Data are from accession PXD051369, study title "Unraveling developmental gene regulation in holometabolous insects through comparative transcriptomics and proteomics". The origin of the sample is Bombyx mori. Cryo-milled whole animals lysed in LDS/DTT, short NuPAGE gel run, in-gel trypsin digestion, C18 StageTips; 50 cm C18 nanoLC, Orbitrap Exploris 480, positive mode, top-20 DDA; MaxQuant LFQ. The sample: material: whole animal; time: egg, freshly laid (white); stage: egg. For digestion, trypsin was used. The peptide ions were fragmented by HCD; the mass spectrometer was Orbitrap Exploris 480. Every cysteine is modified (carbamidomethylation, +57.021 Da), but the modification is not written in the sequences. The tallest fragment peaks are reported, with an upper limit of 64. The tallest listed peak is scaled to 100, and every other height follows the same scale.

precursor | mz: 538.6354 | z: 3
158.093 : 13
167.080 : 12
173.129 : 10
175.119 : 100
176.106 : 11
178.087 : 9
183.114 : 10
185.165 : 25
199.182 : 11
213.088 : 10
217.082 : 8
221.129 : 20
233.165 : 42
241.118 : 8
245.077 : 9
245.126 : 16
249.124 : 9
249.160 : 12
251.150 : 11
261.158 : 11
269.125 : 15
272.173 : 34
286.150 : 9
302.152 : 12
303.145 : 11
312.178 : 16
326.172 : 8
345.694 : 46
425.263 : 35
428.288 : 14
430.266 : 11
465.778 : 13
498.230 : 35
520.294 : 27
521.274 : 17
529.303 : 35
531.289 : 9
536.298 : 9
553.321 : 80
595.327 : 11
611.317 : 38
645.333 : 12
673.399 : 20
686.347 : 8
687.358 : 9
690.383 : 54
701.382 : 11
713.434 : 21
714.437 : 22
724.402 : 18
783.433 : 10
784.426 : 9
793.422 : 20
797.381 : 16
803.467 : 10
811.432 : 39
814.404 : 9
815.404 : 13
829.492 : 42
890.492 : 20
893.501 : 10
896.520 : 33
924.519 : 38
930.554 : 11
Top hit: ERPDLLSLHQLHR
Match confidence: 0.99
Molecular formula: C70H116N24O20
Calculated mass: 1612.8798 Da
Error: +2.8 ppm
Intensity explained: 53%
Bond coverage: 10 of 12
From protein: Nucleoporin Nup133/Nup155-like N-terminal domain-containing protein (A0A8R2R3M0)
Protein positions: 865-877
Order taken from the database: E1-R2, P3-D4
Peak annotations:
158.09	y1-NH3
175.12	y1
213.09	internal PD
251.15	internal LH
269.13	b2-NH3
286.15	b2
312.18	y2
326.17	internal PDL
345.69	y5²⁺
425.26	y3
498.23	b4
531.29	b9²⁺
536.30	y4-NH3
553.32	y4
595.33	b10²⁺
611.32	b5
690.38	y5
724.40	b6
783.43	a7
793.42	b7-H2O
803.47	y6
811.43	b7
890.49	y7
896.52	a8
924.52	b8